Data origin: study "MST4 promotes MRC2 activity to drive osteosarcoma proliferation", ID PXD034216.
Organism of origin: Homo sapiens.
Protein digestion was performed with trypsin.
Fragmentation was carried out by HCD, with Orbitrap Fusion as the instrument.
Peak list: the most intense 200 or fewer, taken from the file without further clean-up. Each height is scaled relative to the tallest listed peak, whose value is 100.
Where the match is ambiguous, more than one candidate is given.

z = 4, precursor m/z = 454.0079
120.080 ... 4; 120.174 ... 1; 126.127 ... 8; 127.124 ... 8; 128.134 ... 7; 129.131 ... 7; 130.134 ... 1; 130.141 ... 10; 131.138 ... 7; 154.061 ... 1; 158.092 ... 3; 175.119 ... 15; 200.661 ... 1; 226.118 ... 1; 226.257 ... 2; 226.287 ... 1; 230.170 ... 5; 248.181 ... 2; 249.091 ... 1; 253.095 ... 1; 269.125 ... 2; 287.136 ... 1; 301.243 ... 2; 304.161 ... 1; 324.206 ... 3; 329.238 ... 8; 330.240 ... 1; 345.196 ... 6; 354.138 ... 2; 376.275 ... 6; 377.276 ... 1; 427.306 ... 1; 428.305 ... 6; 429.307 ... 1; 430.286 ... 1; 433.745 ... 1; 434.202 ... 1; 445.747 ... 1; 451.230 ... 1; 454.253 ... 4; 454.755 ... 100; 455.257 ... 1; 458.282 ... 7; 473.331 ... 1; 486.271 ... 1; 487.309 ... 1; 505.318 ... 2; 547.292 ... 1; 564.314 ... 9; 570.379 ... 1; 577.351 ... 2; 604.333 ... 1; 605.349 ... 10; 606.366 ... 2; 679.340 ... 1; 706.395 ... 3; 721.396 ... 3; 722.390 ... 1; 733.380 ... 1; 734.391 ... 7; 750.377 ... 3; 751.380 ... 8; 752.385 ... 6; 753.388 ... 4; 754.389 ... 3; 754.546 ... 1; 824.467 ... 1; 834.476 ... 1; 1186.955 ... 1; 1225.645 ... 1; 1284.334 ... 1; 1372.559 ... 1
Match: (tmt)-VVPTTDHIDTEK(tmt)
Certainty: 99%
Explained intensity: 28% | Backbone bonds with an ion: 8 of 11 | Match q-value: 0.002 | From protein: TIP41-like protein (TIPRL, O75663) | Protein positions: 129-140 | Taxon: Homo sapiens | Neutral mass: 1812.002 Da | Order taken from the database: P3-D6
Annotated peaks:
y1 376.275
y2 505.318
y3 606.366
y4 721.396
y5 834.476
y6 2+ 486.271
b1 329.238
b2 428.305
b9 2+ 604.333
y2-H2O 487.309
b6-H2O 824.467
a1 301.243
int. TDH 354.138
tag ion 230.170
tag reporter 126.127
tag reporter 127.124
tag reporter 128.134
tag reporter 129.131
tag reporter 130.134
tag reporter 130.141
tag reporter 131.138
b1 13C 330.240
y1 13C 377.276
b2 13C 429.307